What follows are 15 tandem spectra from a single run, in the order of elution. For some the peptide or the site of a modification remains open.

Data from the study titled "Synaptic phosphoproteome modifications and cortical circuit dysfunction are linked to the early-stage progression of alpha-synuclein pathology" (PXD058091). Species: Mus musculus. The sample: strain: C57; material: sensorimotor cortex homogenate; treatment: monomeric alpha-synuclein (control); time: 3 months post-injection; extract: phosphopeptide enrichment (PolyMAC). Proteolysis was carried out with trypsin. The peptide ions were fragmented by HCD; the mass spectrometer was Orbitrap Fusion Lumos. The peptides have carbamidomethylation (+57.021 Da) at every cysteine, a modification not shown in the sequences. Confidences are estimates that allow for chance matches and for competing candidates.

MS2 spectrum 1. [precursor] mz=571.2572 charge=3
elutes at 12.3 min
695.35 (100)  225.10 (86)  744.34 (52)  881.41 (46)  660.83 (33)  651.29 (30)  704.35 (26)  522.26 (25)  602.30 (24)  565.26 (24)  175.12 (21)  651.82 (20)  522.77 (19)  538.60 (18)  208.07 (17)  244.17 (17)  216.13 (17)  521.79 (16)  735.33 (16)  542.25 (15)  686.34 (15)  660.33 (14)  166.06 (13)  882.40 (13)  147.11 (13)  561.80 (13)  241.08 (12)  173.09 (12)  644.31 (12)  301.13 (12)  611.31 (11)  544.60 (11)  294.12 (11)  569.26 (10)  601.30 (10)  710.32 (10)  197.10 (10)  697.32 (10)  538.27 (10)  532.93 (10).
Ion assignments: y1 +R (175.12), y5 (569.26), y6 +Q (697.32), y8 +PS (881.41), y11^2+ +PRS(ph) (651.29), y13^2+ +SV (744.34), b2 +SH (225.10), y11-98^2+ (602.30), y13-98^2+ (695.35), y13-18^2+ (735.33), b3-18 (294.12), a2 (197.10), precursor-98^3+ (538.60), precursor-18^3+ (565.26)
Proposed sequence: SHSVPRS(ph)PSQGSYSR
ID confidence: 75%
Runners-up: SHS(ph)VPRSPSQGSYSR (prob. 10%); none of these (prob. 15%)
Localization is not certain.
Species: Mus musculus

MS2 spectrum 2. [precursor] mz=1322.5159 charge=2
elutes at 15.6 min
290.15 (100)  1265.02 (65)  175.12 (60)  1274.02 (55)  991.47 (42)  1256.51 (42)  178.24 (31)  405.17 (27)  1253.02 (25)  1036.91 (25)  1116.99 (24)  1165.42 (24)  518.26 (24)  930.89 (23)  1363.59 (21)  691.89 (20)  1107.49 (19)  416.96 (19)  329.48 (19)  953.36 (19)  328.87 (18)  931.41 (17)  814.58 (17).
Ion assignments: y1 +R (175.12), y2 +D (290.15), y3 +D (405.17), y4 +I (518.26), y8 (991.47), b10 (953.36), y12-98 (1363.59)
Proposed sequence: EGEAAGGDHETES(ph)TSDKETDIDDR
ID confidence: 30%
Runners-up: EGEAAGGDHETEST(ph)SDKETDIDDR (prob. 30%); EGEAAGGDHETESTS(ph)DKETDIDDR (prob. 20%); EGEAAGGDHET(ph)ESTSDKETDIDDR (prob. 5%)
Localization is not certain.
Species: Mus musculus

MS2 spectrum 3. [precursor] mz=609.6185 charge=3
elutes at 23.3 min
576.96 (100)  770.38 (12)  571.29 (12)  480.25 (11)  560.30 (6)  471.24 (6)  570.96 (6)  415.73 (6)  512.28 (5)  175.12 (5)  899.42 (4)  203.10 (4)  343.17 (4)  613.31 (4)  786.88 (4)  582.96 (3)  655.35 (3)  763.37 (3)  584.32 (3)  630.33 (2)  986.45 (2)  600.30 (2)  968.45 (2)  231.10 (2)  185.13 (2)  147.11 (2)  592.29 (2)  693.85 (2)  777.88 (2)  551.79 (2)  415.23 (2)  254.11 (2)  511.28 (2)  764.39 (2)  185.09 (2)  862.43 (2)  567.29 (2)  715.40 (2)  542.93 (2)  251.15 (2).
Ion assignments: y1 +R (175.12), b3 +RAD (343.17), b4 +Q (471.24), b5 +L (584.32), b6 +A (655.35), b7 +D (770.38), b8 +E (899.42), b9 +S (986.45), y4-98^2+ (251.15), y5-98 (630.33), y7-98^2+ (415.73), y8-98^2+ (480.25), y12-98^2+ (693.85), y14-98^2+ (786.88), b5-17 (567.29), b9-18 (968.45), b14-98^2+ (777.88), precursor-98^3+ (576.96), int. LA (185.13)
Proposed sequence: RADQLADESLES(ph)TRR
ID confidence: 60%
Runners-up: RADQLADESLEST(ph)RR (prob. 35%)
Localization is not certain.
Species: Mus musculus

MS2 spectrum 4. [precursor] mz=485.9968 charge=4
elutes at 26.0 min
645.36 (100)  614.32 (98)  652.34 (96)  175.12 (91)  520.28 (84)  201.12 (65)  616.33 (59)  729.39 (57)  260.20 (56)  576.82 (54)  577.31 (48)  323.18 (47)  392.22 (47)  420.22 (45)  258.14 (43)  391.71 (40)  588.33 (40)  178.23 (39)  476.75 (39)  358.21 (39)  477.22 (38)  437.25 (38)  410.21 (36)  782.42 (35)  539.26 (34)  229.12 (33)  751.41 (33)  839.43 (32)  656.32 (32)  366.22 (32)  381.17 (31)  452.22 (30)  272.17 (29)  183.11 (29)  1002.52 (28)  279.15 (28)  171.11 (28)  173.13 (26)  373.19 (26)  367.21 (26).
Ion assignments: y4 (392.22), y6 +PV (588.33), y7 +G (645.36), y7^2+ (323.18), y8 +H (782.42), y8^2+ (391.71), y9 +G (839.43), y9^2+ (420.22), y11^2+ +SL (520.28), y12^2+ +L (576.82), b3 +KTH (367.21), int. SLG (258.14)
Proposed sequence: KTHSS(ph)PALSLGHGPVTGSK
ID confidence: 65%
Runners-up: KTHS(ph)SPALSLGHGPVTGSK (prob. 20%); none of these (prob. 15%)
Localization is not certain.
Species: Mus musculus

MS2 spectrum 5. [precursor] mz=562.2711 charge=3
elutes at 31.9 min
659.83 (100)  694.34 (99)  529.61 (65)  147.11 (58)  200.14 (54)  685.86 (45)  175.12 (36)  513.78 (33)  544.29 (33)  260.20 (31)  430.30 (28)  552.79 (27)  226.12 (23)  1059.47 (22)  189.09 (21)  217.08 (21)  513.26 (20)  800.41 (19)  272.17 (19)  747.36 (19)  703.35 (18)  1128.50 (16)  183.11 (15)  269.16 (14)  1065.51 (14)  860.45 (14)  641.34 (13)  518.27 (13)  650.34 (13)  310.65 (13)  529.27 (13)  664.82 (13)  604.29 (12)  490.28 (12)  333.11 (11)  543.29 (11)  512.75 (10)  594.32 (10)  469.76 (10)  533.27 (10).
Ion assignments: y1 +K (147.11), y2 +I (260.20), y9 (1065.51), y11^2+ +PR (659.83), b2 +AK (200.14), b5^2+ +S(ph)PR (310.65), y12-98^2+ (694.34), b2-17 (183.11), b3-98 (269.16), precursor-98^3+ (529.61)
Proposed sequence: AKS(ph)PRPDSFETEIK
ID confidence: 90%
Molecular formula: C70H114N19O27P
Bond coverage: 5 of 13
Species: Mus musculus

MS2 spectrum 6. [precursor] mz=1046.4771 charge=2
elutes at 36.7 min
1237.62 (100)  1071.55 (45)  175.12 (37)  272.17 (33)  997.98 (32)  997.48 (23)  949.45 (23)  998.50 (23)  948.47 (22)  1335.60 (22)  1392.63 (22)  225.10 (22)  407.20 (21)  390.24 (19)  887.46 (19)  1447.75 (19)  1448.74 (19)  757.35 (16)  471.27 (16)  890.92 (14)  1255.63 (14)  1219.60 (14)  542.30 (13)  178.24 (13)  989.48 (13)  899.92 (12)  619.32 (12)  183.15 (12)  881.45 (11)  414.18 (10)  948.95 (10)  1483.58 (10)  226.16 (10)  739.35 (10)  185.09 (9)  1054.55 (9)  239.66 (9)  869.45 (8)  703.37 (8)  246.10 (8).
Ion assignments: y1 +R (175.12), y3 +SK (390.24), y6 +PTD (703.37), y8 +PS (887.46), y10 +PS (1071.55), y12 +PS(ph) (1335.60), b8 (757.35), y8-18 (869.45), y12-98 (1237.62), y12-98^2+ (619.32), y14-98 (1447.75), b8-18 (739.35), precursor-98^2+ (997.48), int. PS (185.09), precursor-98^2+ M+1 (997.98)
Proposed sequence: MGPSSSPIPS(ph)PSPSPTDSKR
ID confidence: 85%
Runners-up: none of these (prob. 15%)
Molecular formula: C84H139N24O34PS
Bond coverage: 6 of 19
Species: Mus musculus

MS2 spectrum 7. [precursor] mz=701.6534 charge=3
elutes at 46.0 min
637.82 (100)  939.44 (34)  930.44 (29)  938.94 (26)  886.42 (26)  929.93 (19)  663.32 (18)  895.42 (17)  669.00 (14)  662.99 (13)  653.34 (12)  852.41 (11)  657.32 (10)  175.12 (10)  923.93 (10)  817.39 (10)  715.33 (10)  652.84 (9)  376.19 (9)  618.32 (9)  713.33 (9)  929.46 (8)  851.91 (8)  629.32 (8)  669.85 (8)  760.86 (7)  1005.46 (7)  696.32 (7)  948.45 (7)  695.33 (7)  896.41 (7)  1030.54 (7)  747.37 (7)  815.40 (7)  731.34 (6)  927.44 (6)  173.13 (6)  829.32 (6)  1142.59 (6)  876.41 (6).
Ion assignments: y1 +R (175.12), y4 +GGS (376.19), y6 +LE (618.32), y7 +E (747.37), y8 +E (876.41), y9 +E (1005.46), y11^2+ +IR (637.82), y12^2+ +D (695.33), y13^2+ +M (760.86), y14^2+ +L (817.39), b7 (829.32), y15-98^2+ (851.91), y16-98^2+ (895.42), y17-98^2+ (938.94), b7-98 (731.34), b14-98^2+ (815.40), precursor-98^3+ (669.00), y15-98^2+ M+1 (852.41), y17-98^2+ M+1 (939.44)
Proposed sequence: KSSS(ph)LMDIREEELEGGSR
ID confidence: 90%
Runners-up: KSS(ph)SLMDIREEELEGGSR (prob. 5%)
Localization is not certain.
Molecular formula: C81H140N25O36PS
Bond coverage: 10 of 17
Species: Mus musculus

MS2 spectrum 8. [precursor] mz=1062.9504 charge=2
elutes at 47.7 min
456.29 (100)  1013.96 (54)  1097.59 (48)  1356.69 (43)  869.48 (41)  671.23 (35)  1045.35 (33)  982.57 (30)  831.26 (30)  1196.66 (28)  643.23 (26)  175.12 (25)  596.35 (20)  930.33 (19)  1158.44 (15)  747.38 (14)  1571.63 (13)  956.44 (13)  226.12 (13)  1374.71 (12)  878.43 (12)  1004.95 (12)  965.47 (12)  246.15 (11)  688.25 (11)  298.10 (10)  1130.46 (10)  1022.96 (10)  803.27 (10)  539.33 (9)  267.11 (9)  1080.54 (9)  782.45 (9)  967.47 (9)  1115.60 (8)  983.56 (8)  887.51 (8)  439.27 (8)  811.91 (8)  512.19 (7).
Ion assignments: y1 +R (175.12), y2 +A (246.15), y4 +PL (456.29), y9 (967.47), y10 +I (1080.54), b6 (671.23), b7 +C (831.26), b8 +V (930.33), b9 +D (1045.35), b10 +I (1158.44), y4-17 (439.27), y5-98 (539.33), y6-98 (596.35), y8-98 (782.45), y9-98 (869.48), y10-98 (982.57), y11-98 (1097.59), y12-98 (1196.66), y13-98 (1356.69), y14-98^2+ (747.38), y15-98^2+ (811.91), y18-98^2+ (956.44), b15-98 (1571.63), a6 (643.23), a7 (803.27), precursor-98^2+ (1013.96), int. EH (267.11), int. HC (298.10), int. HCVD (512.19)
Proposed sequence: DSSDEHCVDISSVGT(ph)PLAR
ID confidence: 98%
Molecular formula: C82H134N25O37PS
Bond coverage: 8 of 18
Species: Mus musculus

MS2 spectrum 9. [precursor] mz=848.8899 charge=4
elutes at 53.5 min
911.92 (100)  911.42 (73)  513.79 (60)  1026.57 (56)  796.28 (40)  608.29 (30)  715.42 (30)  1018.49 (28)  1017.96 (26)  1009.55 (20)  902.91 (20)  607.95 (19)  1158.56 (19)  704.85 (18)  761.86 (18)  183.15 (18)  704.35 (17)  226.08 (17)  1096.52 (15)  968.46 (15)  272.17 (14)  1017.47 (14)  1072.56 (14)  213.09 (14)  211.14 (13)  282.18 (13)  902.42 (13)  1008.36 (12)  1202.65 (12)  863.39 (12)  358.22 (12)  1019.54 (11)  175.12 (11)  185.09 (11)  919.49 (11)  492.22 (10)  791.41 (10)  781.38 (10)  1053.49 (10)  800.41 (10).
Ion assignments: y1 +R (175.12), y2 +P (272.17), y6 (715.42), y6^2+ (358.22), y9 +PVD (1026.57), y9^2+ (513.79), y12^2+ +EHD (704.35), y13^2+ +D (761.86), y16^2+ +PSD (911.42), y16^3+ (607.95), y18^2+ +PD (1017.47), y9-17 (1009.55), y16-18^2+ (902.42), y16-17^2+ (902.91), int. PL-28 (183.15), int. PS (185.09), int. PL (211.14), int. PD (213.09), int. PLA (282.18), y16^3+ M+1 (608.29), y12^2+ M+1 (704.85), y16^2+ M+1 (911.92)
Proposed sequence: SSS(ph)PTSHWKPLAPDPSDDEHDPVDSISRPR
ID confidence: 45%
Runners-up: SS(ph)SPTSHWKPLAPDPSDDEHDPVDSISRPR (prob. 15%); S(ph)SSPTSHWKPLAPDPSDDEHDPVDSISRPR (prob. 10%); SSSPTS(ph)HWKPLAPDPSDDEHDPVDSISRPR (prob. 10%); none of these (prob. 20%)
Localization is not certain.

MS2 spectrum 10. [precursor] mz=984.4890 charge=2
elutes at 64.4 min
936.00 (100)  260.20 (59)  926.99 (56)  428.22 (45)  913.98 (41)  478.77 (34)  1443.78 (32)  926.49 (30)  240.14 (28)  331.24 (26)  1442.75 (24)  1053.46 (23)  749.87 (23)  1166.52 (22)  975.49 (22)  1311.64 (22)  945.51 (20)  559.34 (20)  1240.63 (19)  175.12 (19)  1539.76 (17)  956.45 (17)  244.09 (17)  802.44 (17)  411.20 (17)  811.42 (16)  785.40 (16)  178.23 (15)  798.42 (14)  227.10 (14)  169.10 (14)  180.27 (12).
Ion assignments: y2 +LK (260.20), y3 +A (331.24), y5 +EV (559.34), y7 +QD (802.44), y13 (1442.75), b9 (1053.46), b10 +I (1166.52), y7-17 (785.40), b2-18 (240.14), b4-98 (428.22), b12-98 (1311.64), b14-98 (1539.76), precursor-18^2+ (975.49), int. PE (227.10), int. QD (244.09)
Proposed sequence: KETS(ph)PETSLIQDEVALK
ID confidence: 65%
Runners-up: KETSPETS(ph)LIQDEVALK (prob. 10%); KET(ph)SPETSLIQDEVALK (prob. 5%); KETSPET(ph)SLIQDEVALK (prob. 5%)
Localization is not certain.
Species: Mus musculus

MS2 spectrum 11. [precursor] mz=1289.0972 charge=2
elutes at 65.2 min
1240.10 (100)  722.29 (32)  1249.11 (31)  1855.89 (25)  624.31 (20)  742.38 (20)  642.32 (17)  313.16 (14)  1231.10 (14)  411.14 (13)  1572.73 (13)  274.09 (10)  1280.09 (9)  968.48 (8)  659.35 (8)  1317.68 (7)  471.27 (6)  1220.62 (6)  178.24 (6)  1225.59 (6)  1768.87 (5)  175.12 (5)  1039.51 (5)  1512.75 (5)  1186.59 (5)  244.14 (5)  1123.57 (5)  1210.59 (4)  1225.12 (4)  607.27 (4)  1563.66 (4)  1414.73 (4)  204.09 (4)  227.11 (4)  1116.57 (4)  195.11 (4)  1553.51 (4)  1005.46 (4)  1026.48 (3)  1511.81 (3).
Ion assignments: y1 +R (175.12), y5 (471.27), y8 +PSS (742.38), y10 +PE (968.48), y11 +A (1039.51), y12 +F (1186.59), y16 (1572.73), y18 +PV (1768.87), y19 +S (1855.89), b2 +SR (244.14), b3 +S(ph) (411.14), b5 +PV (607.27), b6 +D (722.29), b9 +SPV (1005.46), y21-18^2+ (1026.48), b2-17 (227.11), b3-98 (313.16), b6-98 (624.31), precursor-98^2+ (1240.10), precursor-18^2+ (1280.09)
Proposed sequence: SRS(ph)PVDSPVPASMFAPEPSSPGAAR
ID confidence: 98%
Molecular formula: C107H170N31O39PS
Bond coverage: 12 of 24
Species: Mus musculus

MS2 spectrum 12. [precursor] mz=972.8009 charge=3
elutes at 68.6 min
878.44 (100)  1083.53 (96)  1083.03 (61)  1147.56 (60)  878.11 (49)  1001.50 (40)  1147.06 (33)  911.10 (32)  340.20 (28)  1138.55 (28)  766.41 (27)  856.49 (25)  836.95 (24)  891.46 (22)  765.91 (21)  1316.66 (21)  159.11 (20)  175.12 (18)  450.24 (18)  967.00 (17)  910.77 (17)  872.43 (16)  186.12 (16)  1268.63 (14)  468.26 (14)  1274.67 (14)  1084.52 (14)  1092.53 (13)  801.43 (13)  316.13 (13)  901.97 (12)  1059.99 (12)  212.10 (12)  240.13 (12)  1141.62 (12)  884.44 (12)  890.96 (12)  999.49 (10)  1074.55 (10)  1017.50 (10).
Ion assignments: y1 +R (175.12), y8 (891.46), y14^2+ (765.91), y15^2+ +A (801.43), y16^2+ +A (836.95), y18^2+ +ME (967.00), y25^3+ (910.77), y11-17 (1274.67), y19-98^2+ (1001.50), y20-98^2+ (1083.03), y21-98^2+ (1147.06), y25-98^2+ (1316.66), a2 (159.11), int. PGG (212.10), int. AAP (240.13), int. PGGK (340.20), int. PGGKQ (468.26), y14^2+ M+1 (766.41), y25^3+ M+1 (911.10), y20-98^2+ M+1 (1083.53), y21-98^2+ M+1 (1147.56)
Proposed sequence: SVPGGKQYS(ph)MEAAPAAPFRPSQGFLSR
ID confidence: 90%
Molecular formula: C126H195N36O40PS
Bond coverage: 7 of 26
Species: Mus musculus

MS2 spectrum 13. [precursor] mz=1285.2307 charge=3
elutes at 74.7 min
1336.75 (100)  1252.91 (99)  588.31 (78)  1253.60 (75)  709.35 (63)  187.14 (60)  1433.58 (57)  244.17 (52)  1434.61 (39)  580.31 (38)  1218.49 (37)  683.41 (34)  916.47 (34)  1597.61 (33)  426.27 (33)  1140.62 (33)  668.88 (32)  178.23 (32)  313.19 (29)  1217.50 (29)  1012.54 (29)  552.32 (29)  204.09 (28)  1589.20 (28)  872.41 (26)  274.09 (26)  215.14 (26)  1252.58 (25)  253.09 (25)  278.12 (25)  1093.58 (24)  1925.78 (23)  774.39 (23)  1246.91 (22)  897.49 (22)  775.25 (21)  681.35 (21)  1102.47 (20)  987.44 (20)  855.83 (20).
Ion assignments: y2 +PK (244.17), b2 +TL (215.14), b5 +LDH (580.31), b6 +E (709.35), b7 +Y (872.41), b8 +D (987.44), b9 +D (1102.47), b10 +D (1217.50), b12 +SE (1433.58), b14^2+ +YN (855.83), y3-98 (313.19), y4-98 (426.27), y6-98 (683.41), y8-98 (897.49), y9-98 (1012.54), y10-98 (1140.62), y12-98 (1336.75), y12-98^2+ (668.88), y13-18^2+ (774.39), y16-98^2+ (916.47), a2 (187.14), a5 (552.32), precursor-98^3+ (1252.58), int. DH (253.09), precursor-98^3+ M+1 (1252.91)
Proposed sequence: TLLDHEYDDDSEYNVDSYNMPVKDVDKELS(ph)PK
ID confidence: 99%
Molecular formula: C163H246N39O65PS
Bond coverage: 10 of 31
Species: Mus musculus

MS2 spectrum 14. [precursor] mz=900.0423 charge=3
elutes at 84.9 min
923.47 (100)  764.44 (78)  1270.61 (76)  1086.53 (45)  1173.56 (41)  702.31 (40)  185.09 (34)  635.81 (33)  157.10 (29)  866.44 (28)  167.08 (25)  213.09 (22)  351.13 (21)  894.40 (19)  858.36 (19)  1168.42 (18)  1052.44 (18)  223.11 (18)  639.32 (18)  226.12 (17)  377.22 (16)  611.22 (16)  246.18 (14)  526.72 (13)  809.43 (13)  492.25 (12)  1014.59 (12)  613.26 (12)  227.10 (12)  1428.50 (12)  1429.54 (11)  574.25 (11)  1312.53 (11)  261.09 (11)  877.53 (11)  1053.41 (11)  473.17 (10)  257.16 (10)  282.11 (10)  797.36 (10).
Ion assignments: y2 +VK (246.18), y3 +M (377.22), y4 +D (492.25), y5 +F (639.32), y7 +GL (809.43), y8 +G (866.44), y9 +G (923.47), y10 +Y (1086.53), y11 +S (1173.56), y12 +P (1270.61), y12^2+ (635.81), b5 (574.25), b7 +GA (702.31), b11 (1168.42), b13 +ME (1428.50), b6-18 (613.26), b9-98 (858.36), int. PS-28 (157.10), int. PS-18 (167.08), int. PS (185.09), int. PD (213.09), int. EP (227.10), int. KGA (257.16), int. ME (261.09), int. PDME (473.17)
Proposed sequence: DSENKGASS(ph)PDMEPSYGGGLFDMVK
ID confidence: 75%
Runners-up: DSENKGAS(ph)SPDMEPSYGGGLFDMVK (prob. 20%)
Localization is not certain.
Species: Mus musculus

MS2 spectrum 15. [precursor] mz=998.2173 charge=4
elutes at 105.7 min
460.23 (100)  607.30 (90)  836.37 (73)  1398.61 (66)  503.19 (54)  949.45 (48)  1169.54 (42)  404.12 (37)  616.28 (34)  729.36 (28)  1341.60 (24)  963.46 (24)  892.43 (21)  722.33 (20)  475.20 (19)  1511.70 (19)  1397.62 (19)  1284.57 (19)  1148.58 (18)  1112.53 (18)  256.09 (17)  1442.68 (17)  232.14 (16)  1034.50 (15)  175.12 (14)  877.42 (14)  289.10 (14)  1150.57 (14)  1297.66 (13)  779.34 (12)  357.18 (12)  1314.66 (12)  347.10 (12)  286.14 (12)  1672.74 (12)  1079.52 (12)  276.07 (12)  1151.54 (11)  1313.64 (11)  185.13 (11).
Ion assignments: y1 +R (175.12), y2 +G (232.14), y4 +PM (460.23), y5 +F (607.30), y6 +D (722.33), y7 +N (836.37), y8 +I (949.45), y9 +Y (1112.53), y10 +G (1169.54), y13 +GGN (1397.62), b2 +DC (276.07), b3 +A (347.10), b4 +G (404.12), b5 +V (503.19), b6 +I (616.28), b7 +L (729.36), b8 +Y (892.43), b9 +A (963.46), b10 +A (1034.50), y10-18 (1151.54), a5 (475.20), int. AL (185.13), int. LDG (286.14), int. QC (289.10), int. ALDG (357.18)
Proposed sequence: DCAGVILYAAECATQVALDGIQCLGGNGYINDFPMGR
ID confidence: 99%
Molecular formula: C170H265N47O56S4
Bond coverage: 19 of 36
Species: Mus musculus